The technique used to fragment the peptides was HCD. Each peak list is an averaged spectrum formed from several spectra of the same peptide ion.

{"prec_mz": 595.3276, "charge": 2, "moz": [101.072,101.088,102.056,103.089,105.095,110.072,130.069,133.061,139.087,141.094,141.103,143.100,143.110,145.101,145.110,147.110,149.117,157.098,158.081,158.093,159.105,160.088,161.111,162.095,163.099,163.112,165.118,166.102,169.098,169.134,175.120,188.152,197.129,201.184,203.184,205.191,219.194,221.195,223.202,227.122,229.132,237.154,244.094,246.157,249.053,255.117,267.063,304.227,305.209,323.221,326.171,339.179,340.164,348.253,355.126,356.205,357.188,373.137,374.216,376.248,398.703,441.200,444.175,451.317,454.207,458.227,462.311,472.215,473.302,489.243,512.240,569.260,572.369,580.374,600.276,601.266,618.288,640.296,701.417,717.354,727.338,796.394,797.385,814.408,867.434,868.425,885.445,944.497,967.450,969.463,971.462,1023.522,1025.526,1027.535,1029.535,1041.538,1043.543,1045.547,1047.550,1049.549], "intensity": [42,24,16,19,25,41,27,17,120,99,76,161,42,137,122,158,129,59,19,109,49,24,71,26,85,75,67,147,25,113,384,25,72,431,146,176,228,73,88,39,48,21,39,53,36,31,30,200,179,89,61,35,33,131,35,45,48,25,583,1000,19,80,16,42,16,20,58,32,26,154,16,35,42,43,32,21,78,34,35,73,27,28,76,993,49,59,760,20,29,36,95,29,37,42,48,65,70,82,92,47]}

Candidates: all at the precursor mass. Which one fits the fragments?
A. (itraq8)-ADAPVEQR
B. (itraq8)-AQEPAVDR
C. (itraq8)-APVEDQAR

The answer is C, (itraq8)-APVEDQAR.

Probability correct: 99%
Peak assignments: immonium Q = 101.07, immonium E = 102.06, y(1)-NH3 = 158.09, y(1) = 175.12, y(2)-NH3 = 229.13, y(2) = 246.16, whole tag = 305.21, PVE internal = 326.17, a(1) = 348.25, EDQ-H2O internal = 355.13, y(3)-H2O = 356.21, y(3)-NH3 = 357.19, EDQ internal = 373.14, y(3) = 374.22, b(1) = 376.25, y(7)-H2O 2+ = 398.70, PVED internal = 441.20, EDQA internal = 444.18, y(4)-NH3 = 472.22, b(2) = 473.30, y(4) = 489.24, PVEDQ internal = 569.26, b(3) = 572.37, y(5)-H2O = 600.28, y(5)-NH3 = 601.27, y(5) = 618.29, PVEDQA internal = 640.30, b(4) = 701.42, y(6) = 717.35, y(7)-H2O = 796.39, y(7)-NH3 = 797.39, y(7) = 814.41, b(6) = 944.50